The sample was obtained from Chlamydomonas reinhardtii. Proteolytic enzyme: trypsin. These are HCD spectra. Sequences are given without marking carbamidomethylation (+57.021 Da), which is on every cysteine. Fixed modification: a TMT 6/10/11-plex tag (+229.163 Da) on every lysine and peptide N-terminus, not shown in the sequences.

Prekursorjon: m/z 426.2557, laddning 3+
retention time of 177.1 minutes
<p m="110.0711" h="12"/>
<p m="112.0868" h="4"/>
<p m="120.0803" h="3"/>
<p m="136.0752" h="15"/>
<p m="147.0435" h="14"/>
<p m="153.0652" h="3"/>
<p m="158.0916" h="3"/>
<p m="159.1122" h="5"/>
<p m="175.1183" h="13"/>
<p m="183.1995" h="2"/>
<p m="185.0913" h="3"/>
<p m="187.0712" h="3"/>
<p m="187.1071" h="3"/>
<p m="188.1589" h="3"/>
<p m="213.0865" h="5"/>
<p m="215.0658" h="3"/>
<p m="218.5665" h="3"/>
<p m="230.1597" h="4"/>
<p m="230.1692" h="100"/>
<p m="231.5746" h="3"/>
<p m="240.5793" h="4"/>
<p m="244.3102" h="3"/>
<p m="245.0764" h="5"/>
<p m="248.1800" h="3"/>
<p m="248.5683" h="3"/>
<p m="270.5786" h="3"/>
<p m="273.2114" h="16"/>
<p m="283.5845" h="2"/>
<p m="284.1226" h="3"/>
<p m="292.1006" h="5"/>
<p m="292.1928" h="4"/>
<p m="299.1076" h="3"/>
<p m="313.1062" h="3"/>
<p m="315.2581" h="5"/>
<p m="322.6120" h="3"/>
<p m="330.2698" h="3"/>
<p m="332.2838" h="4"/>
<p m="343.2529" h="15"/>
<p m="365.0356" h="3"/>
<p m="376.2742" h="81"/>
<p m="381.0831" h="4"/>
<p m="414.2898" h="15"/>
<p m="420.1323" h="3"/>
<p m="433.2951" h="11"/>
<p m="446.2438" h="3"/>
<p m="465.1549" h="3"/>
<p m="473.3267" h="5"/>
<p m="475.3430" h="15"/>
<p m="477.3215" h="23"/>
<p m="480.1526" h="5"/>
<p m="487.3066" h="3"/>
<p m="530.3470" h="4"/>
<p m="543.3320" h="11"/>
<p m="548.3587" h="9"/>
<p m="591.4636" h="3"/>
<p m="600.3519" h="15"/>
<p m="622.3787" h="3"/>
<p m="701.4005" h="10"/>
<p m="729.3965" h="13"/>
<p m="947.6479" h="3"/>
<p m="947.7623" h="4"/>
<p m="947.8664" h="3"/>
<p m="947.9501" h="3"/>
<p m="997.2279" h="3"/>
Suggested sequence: LAEGEATK
Confidence: confident
Elemental formula: C50[13C]8H99N11[15N]2O18 | Precursor mass error: +1.0 ppm | Share of listed intensity explained: 56% | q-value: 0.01 | Neutral mass: 1275.745 Da
Assignments: 230.1692 (intact tag), 376.2742 (y1), 477.3215 (y2), 414.2898 (b2), 343.2529 (b1), 600.3519 (b4), 729.3965 (b5), 543.3320 (b3), 701.4005 (a5), 548.3587 (y3), 315.2581 (a1), 230.1597 (y2-H2O++), 530.3470 (y3-H2O)